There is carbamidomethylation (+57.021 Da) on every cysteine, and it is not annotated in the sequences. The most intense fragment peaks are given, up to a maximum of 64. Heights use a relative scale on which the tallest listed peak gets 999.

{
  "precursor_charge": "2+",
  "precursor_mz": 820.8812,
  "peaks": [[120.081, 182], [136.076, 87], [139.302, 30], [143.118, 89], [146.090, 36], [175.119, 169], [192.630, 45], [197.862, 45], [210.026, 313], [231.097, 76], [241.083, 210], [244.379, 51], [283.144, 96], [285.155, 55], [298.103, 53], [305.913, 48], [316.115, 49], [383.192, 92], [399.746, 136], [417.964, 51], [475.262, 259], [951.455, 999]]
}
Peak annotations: 175.119 y(1)+, 475.262 y(4)+, 951.455 y(8)+, 316.115 b(3)+, 241.083 b(2)-H2O+, 298.103 b(3)-H2O+, 231.097 a(2)+, 285.155 int. GLN, 120.081 Imm-F, 136.076 Imm-Y
What it could be:
1) EEGLNFPTYDGKDR (strong)
Modifications: none
Chemical formula: C71H105N19O26
Theoretical neutral mass: 1639.7478 Da
Error: +0.0 ppm
Intensity explained: 67%
Backbone bonds with an ion: 4 of 13
Protein: Calsequestrin-2 (Casq2, O09161)
Residues: 20-33
Organism: Mus musculus
Termini: one end was not made by the enzyme
Order not shown by the fragments: E1-G3, L4-F6, P7-D10, G11-D13

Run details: The sample was sourced from Mus musculus. Experimental condition: material: heart mitochondria; extract: digitonin, BN-PAGE gel slices. The peptides result from digestion with trypsin. Spectrometer: Q Exactive. Multiply charged fragments may be listed at their singly charged m/z, since the data were charge-deconvoluted.